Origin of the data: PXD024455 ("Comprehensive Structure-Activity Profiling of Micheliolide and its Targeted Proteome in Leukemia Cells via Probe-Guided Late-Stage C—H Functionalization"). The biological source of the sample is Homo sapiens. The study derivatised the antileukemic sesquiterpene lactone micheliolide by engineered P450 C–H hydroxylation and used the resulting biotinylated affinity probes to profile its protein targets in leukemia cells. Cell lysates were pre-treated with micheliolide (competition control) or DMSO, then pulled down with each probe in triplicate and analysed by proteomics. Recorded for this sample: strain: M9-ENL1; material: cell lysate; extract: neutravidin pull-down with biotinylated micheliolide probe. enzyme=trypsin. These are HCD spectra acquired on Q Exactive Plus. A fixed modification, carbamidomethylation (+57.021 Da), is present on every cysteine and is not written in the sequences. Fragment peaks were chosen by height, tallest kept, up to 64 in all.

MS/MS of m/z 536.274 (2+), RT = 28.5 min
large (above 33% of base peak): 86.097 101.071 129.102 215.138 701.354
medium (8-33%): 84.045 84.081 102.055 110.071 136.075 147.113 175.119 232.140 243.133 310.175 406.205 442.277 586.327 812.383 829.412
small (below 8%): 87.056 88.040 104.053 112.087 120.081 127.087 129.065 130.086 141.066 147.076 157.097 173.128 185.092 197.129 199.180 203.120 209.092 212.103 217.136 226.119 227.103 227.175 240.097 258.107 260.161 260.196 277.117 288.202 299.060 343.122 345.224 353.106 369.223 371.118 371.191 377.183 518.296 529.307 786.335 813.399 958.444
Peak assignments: 175.119: y1 +R, 232.140: y2 +G, 345.224: y3 +L, 442.277: y4 +P, 529.307: y5 +S, 586.327: y6 +G, 701.354: y7 +N(deam), 829.412: y8 +Q, 958.444: y9 +E, 243.133: b2 +LE, 371.191: b3 +Q, 812.383: y8-17, 406.205: y8-18(2+), 215.138: a2, 157.097: int(SP-28), 185.092: int(SP), 240.097: int(EQ-18), 258.107: int(EQ), 84.045: imm E-18, 86.097: imm L/I, 101.071: imm Q, 102.055: imm E, 112.087: imm R-17
Peptide: LEQN(deam)GSPLGR (very high, 99%)
Molecular formula: C44H74N14O17; Monoisotopic mass: 1070.5356 Da; Bonds covered: 9 of 9; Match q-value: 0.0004; Source protein: DNA-binding protein SATB1 (SATB1, Q01826); Residues: 33-42; Protein's organism: Homo sapiens; Residues the ladder does not order: none